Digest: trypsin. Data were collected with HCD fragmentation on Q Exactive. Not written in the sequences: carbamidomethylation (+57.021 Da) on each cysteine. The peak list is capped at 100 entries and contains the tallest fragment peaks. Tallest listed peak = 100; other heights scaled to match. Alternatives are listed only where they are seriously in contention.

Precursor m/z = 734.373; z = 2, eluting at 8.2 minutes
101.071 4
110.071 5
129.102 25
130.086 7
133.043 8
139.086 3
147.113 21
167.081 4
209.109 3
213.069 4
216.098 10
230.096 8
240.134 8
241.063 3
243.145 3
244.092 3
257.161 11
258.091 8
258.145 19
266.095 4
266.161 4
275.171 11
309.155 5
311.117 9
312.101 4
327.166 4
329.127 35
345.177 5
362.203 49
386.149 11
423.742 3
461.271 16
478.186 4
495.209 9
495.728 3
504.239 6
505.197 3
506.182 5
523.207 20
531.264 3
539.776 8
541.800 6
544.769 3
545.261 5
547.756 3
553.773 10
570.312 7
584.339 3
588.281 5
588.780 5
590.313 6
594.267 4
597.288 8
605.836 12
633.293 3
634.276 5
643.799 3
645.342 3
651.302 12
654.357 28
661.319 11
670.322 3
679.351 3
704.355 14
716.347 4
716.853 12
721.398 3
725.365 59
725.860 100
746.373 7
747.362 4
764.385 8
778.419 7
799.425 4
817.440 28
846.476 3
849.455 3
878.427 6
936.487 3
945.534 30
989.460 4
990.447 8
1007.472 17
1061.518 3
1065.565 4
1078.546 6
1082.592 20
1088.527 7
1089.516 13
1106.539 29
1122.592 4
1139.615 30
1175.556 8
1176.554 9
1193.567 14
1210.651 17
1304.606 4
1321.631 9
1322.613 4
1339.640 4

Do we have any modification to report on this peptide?
Modifications to report: none.

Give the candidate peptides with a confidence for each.
CPAGHKLNEVSQK
Confidence: very strong, 99%

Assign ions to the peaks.
101.071: imm(Q); 110.071: imm(H); 129.102: y1-H2O+; 130.086: y1-NH3+; 133.043: a1+; 147.113: y1+; 216.098: SQ internal; 230.096: a2+; 244.092: NE internal; 257.161: y2-H2O+; 258.091: b2+; 258.145: y2-NH3+; 266.161: HK internal; 275.171: y2+; 311.117: b3-H2O+; 329.127: b3+; 345.177: y3-NH3+; 362.203: y3+; 386.149: b4+; 461.271: y4+; 495.209: a5+; 495.728: b9-NH3++; 504.239: b9++; 505.197: b5-H2O+; 523.207: b5+; 541.800: y9++; 544.769: b10-H2O++; 545.261: b10-NH3++; 553.773: b10++; 570.312: y10++; 588.281: b11-H2O++; 588.780: b11-NH3++; 590.313: y5+; 597.288: b11++; 633.293: b6-H2O+; 634.276: b6-NH3+; 651.302: b6+; 654.357: y12++; 661.319: b12++; 704.355: y6+; 725.365: precursor-H2O++; 725.860: precursor-NH3++; 746.373: b7-H2O+; 747.362: b7-NH3+; 764.385: b7+; 799.425: y7-H2O+; 817.440: y7+; 878.427: b8+; 945.534: y8+; 989.460: b9-H2O+; 990.447: b9-NH3+; 1007.472: b9+; 1065.565: y9-NH3+; 1078.546: a10+; 1082.592: y9+; 1088.527: b10-H2O+; 1089.516: b10-NH3+; 1106.539: b10+; 1122.592: y10-NH3+; 1139.615: y10+; 1175.556: b11-H2O+; 1176.554: b11-NH3+; 1193.567: b11+; 1210.651: y11+; 1304.606: b12-NH3+; 1321.631: b12+

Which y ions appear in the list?
y1, y2, y3, y4, y5, y6, y7, y8, y9, y10, y11 and y12.